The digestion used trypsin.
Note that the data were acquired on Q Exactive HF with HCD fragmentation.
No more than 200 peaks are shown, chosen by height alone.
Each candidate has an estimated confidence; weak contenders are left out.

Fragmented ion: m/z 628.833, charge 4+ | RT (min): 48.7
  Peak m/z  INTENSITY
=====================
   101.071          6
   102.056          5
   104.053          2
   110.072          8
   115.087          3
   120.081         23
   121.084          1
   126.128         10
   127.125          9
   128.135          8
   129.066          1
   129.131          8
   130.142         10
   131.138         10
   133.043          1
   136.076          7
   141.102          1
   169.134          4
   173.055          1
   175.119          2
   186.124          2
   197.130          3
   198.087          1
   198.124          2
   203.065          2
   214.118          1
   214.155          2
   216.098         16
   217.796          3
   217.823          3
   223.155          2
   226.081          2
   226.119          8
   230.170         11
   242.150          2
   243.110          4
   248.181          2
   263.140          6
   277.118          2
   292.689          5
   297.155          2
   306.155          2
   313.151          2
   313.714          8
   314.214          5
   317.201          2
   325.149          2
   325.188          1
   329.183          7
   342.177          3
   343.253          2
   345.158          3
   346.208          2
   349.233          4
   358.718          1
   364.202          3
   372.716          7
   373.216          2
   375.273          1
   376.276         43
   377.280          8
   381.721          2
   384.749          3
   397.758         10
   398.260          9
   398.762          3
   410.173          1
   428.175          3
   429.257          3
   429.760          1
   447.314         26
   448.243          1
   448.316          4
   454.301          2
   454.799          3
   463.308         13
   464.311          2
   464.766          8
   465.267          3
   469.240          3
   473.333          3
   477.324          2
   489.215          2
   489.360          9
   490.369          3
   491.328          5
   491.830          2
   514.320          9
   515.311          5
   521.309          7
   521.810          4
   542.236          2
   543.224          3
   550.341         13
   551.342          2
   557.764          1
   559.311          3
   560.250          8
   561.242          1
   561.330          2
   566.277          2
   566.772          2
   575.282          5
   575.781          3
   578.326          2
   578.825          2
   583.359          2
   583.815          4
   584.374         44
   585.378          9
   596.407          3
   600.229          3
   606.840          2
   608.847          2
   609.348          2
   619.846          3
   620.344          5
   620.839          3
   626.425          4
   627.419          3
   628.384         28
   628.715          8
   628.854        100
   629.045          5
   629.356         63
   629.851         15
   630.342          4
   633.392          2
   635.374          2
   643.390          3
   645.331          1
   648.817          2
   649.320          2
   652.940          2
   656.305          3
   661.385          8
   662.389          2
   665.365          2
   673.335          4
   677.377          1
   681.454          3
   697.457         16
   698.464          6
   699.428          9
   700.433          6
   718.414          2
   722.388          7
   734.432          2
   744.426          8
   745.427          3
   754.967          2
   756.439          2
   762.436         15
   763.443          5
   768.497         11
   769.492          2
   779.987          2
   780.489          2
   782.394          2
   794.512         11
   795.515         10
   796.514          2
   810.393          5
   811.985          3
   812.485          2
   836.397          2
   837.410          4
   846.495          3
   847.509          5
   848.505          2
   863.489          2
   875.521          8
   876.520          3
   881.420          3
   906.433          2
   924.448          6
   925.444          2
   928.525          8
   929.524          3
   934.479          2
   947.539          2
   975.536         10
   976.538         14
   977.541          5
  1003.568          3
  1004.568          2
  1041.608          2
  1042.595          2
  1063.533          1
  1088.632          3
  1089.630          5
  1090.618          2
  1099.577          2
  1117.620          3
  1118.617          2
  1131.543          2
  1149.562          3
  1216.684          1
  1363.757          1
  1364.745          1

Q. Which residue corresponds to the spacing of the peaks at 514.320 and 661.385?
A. The gap equals 147.065 and corresponds to phenylalanine (F), which has a residue mass of 147.068.

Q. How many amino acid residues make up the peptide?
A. Peptide length = 19 residues.

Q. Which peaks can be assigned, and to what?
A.
mz,ion
376.276,y1+ +K[+229.1629]
463.308,y2+ +S
550.341,y3+ +S
665.365,y4+ +D
722.388,y5+ +G
837.410,y6+ +D
924.448,y7+ +S
1149.562,y9+ +PQ
575.282,y9++
648.817,y10++ +F
343.253,b1+ +[+229.1629]-I
514.320,b3+ +GN
661.385,b4+ +F
762.436,b5+ +T
875.521,b6+ +I
1003.568,b7+ +Q
1117.620,b8+ +N
1216.684,b9+ +V
1363.757,b10+ +F
223.155,y2-H2O++
906.433,y7-H2O+
1131.543,y9-H2O+
566.277,y9-H2O++
566.772,y9-NH3++
810.393,y13-H2O++
744.426,b5-H2O+
633.392,a4+
1089.630,a8+
313.151,int PQS
342.177,int QNV
428.175,int PQSD
600.229,int PQSDGD
101.071,Q immonium
120.081,F immonium
230.170,whole tag
126.128,reporter
127.125,reporter
128.135,reporter
129.131,reporter
130.142,reporter
131.138,reporter
121.084,F immonium M+1
377.280,y1+ M+1
464.311,y2+ M+1
551.342,y3+ M+1
575.781,y9++ M+1
649.320,y10++ M+1
662.389,b4+ M+1
745.427,b5-H2O+ M+1
763.443,b5+ M+1
876.520,b6+ M+1
925.444,y7+ M+1
1004.568,b7+ M+1
1118.617,b8+ M+1

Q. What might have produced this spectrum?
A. [+229.1629]-IGNFTIQNVFPQSDGDSSK[+229.1629] - firm

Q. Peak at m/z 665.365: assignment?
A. m/z 665.365: y4+, the last 4 residues (DSSK), charge 1+.

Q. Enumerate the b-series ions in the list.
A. b1, b3, b4, b5, b6, b7, b8, b9 and b10.

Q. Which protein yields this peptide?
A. Heat shock 70 kDa protein 4L (Hspa4l, F7F2F3), residues 638 to 656.

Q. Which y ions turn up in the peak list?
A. y1, y2, y3, y4, y5, y6, y7, y9 and y10.